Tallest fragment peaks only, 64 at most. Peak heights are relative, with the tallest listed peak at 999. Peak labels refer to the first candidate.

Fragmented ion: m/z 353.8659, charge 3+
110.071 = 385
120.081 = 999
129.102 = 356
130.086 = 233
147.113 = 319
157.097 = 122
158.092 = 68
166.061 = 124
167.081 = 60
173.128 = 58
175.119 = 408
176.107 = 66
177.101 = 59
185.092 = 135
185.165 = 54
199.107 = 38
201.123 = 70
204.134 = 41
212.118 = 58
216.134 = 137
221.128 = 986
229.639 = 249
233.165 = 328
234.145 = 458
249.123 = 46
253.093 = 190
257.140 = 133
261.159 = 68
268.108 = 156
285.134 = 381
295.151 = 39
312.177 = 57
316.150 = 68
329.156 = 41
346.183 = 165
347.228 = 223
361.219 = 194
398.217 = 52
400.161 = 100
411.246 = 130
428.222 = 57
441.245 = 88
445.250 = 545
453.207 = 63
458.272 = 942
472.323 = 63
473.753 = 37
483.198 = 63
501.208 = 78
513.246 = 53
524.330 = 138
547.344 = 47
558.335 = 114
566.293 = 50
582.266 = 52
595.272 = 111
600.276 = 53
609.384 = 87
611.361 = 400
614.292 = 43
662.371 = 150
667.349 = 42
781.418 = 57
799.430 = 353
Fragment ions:
147.113 y1 +K
234.145 y2 +S
347.228 y3 +L
547.344 y5 +TV
662.371 y6 +D
799.430 y7 +H
473.753 y8^2 +F
261.159 b2 +IF
398.217 b3 +H
513.246 b4 +D
614.292 b5 +T
129.102 y1-H2O
130.086 y1-NH3
216.134 y2-H2O
781.418 y7-H2O
233.165 a2
316.150 internal-DTV
400.161 internal-FHD
453.207 internal-HDTV
501.208 internal-FHDT
110.071 imm. H
120.081 imm. F
Assignment: IFHDTVLSK
Probability correct: 99%
PTMs: none
Monoisotopic mass: 1058.5760 Da
Cleavages seen: 8 of 8
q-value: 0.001
Measured neutral mass: 1058.576 Da
Residues whose order the peaks leave open: none

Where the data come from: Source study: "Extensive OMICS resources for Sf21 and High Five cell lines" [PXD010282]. Species in the dataset: Spodoptera frugiperda and Trichoplusia ni. Proteins were cut into peptides with trypsin. Fragments with a clear isotope pattern were recalculated as singly charged ions.